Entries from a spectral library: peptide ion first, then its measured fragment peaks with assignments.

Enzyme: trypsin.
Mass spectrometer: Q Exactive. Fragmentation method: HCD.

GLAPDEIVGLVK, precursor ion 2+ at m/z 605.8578
(1040.594,99) [y10]
(969.564,473) [y9]
(872.510,486) [y8]
(823.451,70)
(795.444,54)
(757.485,283) [y7]
(724.385,102)
(696.389,82)
(628.438,130) [y6]
(611.298,63)
(554.284,80) [internal PDEIV]
(520.798,110) [y10^2+]
(515.354,209) [y5]
(485.284,931) [y9^2+]
(455.216,158) [internal PDEI]
(427.218,71)
(416.286,245) [y4]
(361.187,125)
(342.129,246) [internal PDE]
(270.181,62) [internal IVG]
(246.180,120) [y2]
(242.150,149) [b3]
(219.150,52)
(216.099,55)
(213.087,237) [internal PD]
(208.067,61)
(200.140,88)
(199.180,112)
(197.129,95)
(185.093,119) [internal PD-CO]
(171.113,999) [b2]
(147.113,188) [y1]
(143.118,788) [a2]
(141.102,97)
(136.076,77)
(133.086,55)
(130.086,108) [y1-NH3]
(129.103,107) [y1-H2O]
(120.081,139)
(110.071,167)
How sure: high